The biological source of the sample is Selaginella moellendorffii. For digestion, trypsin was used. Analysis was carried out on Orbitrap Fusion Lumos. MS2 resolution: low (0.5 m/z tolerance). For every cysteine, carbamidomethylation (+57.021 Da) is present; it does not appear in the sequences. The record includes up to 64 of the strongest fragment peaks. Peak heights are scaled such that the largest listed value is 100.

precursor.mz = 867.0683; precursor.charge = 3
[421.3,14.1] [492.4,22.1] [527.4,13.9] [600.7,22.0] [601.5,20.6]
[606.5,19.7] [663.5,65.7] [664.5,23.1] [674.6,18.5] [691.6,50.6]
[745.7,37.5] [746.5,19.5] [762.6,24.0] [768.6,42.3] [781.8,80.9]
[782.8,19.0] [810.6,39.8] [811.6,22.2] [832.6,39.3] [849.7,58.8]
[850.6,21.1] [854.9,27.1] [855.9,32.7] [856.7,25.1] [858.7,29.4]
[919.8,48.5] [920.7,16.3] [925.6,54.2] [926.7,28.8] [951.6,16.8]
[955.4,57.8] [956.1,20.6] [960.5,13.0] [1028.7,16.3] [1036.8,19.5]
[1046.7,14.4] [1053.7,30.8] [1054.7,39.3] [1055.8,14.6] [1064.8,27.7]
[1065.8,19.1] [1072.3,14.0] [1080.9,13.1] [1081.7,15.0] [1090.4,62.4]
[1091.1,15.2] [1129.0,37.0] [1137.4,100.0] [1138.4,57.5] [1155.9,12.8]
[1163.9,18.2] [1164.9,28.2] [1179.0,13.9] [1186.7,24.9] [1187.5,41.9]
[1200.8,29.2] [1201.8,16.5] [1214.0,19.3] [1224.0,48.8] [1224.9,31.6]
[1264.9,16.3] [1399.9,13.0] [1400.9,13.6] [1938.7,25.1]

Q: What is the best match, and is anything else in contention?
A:
- NLVNSYASSQSTFFQDFGNAM(ox)VR (0.99)

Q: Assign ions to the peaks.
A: y3 421.3 | y4 492.4 | y9++ 527.4 | y5 606.5 | y6 663.5 | y6 M+1 664.5 | y11++ 674.6 | b6 or b13-H2O++ 691.6 | b7 762.6 | y13++ 768.6 | y7 810.6 | y7 M+1 811.6 | y14++ 832.6 | b8 849.7 | b8 M+1 850.6 | y16++ 919.8 | y8 925.6 | y8 M+1 926.7 | y17++ 955.4 | y18++ 1036.8 | b10-H2O 1046.7 | y9 1053.7 | b19++ 1054.7 | b10 1064.8 | b10 M+1 1065.8 | b20++ 1090.4 | y20++ 1137.4 | b21++ 1163.9 | y21++ 1186.7 | y10 1200.8 | y10 M+1 1201.8 | b13 1399.9 | b13 M+1 1400.9

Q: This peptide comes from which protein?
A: Peroxidase (SELMODRAFT_228326, D8RVX4), residues 274 to 296; number of other genes with the same peptide: 6.

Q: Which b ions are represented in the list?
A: b7, b8, b10, b13, b19, b20 and b21.

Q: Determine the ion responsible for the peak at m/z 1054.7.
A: m/z 1054.7 is assigned as b19++, that is, the first 19 residues (NLVNSYASSQSTFFQDFGN), charge 2+.

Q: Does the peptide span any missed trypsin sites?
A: None were missed.